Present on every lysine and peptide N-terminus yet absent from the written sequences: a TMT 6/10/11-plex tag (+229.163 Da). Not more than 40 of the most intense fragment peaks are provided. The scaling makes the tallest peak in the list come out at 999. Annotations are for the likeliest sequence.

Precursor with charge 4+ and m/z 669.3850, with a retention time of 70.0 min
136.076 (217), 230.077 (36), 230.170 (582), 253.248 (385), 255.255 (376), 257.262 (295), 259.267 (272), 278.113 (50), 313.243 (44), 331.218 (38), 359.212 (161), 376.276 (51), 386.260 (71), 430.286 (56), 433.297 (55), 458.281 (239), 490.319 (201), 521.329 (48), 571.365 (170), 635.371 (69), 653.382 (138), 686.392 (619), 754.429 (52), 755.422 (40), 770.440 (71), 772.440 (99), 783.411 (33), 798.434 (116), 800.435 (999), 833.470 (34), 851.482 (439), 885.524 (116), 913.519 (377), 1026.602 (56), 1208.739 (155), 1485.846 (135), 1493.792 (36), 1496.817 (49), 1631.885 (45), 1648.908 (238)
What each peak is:
m/z 376.28: y1 +K
m/z 433.30: y2 +G
m/z 490.32: y3 +G
m/z 653.38: y4 +Y
m/z 754.43: y5 +T
m/z 851.48: y6 +P
m/z 1208.74: y7 +K
m/z 1485.85: y9 +NY
m/z 1648.91: y10 +Y
m/z 359.21: b1 +E
m/z 458.28: b2 +V
m/z 571.37: b3 +L
m/z 686.39: b4 +D
m/z 800.44: b5 +N
m/z 913.52: b6 +L
m/z 1026.60: b7 +I
m/z 635.37: y4-H2O
m/z 833.47: y6-H2O
m/z 1631.89: y10-NH3
m/z 783.41: b5-NH3
m/z 331.22: a1
m/z 430.29: a2
m/z 772.44: a5
m/z 885.52: a6
m/z 230.08: internal DN
m/z 278.11: internal YN
m/z 521.33: internal YK
m/z 798.43: internal YNYK
m/z 136.08: immonium Y
m/z 230.17: intact tag
Plausible peptides:
* EVLDNLIYNYKPTYGGK 99%
Chemical formula: C116[13C]12H199N24[15N]3O34; Calculated monoisotopic mass: 2673.4986 Da; Backbone bonds with an ion: 15 of 16; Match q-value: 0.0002; From protein: folate gamma-glutamyl hydrolase (KIW84_056597, A0A9D4X0Z7); Residues: 307-323; Protein's organism: Pisum sativum; Measured neutral mass: 2673.511 Da

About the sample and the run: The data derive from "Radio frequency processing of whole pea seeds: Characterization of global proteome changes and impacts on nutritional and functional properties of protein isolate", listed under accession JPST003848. Material from Lathyrus oleraceus subsp. oleraceus was analysed. The protease used was trypsin. Which instrument? Q Exactive.